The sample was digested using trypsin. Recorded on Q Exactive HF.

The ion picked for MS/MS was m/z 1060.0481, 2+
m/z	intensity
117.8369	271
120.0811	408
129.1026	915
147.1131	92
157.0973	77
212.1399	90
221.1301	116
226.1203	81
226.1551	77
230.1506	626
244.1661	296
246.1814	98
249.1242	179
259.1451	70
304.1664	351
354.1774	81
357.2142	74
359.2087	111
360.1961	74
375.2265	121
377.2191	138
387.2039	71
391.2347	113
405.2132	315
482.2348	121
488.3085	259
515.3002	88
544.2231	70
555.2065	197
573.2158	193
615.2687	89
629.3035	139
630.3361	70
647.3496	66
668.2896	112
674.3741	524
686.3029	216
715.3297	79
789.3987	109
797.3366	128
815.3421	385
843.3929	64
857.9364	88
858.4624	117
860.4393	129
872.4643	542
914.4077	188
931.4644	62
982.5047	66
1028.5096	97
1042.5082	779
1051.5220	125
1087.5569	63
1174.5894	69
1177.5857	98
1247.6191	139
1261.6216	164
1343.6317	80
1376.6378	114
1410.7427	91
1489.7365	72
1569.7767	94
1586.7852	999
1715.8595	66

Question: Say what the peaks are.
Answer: 120.08 is imm F, 129.10 is a2, 147.11 is y1, 157.10 is b2, 212.14 is internal TK-H2O, 221.13 is internal FT-CO, 226.12 is internal QP, 226.16 is y2-H2O, 230.15 is internal TK, 244.17 is y2, 249.12 is internal FT, 304.17 is b3, 354.18 is internal QPQ, 377.22 is a4, 387.20 is b4-H2O, 391.23 is y3, 405.21 is b4, 482.23 is internal QPQQ, 515.30 is b5-H2O, 629.30 is internal PQQQF, 647.35 is y5, 857.94 is y15^2+, 872.46 is y7, 1087.56 is y9, 1174.59 is y10, 1247.62 is b12, 1261.62 is y11, 1376.64 is y12, 1489.74 is y13, 1586.79 is y14

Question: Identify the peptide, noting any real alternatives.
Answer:
1. GVFTKPIDSSSQPQQQFPK: near certain, 99%

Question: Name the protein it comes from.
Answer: Zinc finger protein 185 (ZNF185, O15231), residues 89 to 107.

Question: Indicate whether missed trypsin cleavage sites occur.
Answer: There are none.

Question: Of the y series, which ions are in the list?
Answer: y1, y2, y3, y5, y7, y9, y10, y11, y12, y13, y14 and y15.

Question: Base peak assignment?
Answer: The m/z 1586.7852 peak is y14, meaning the last 14 residues (PIDSSSQPQQQFPK), charge 1+.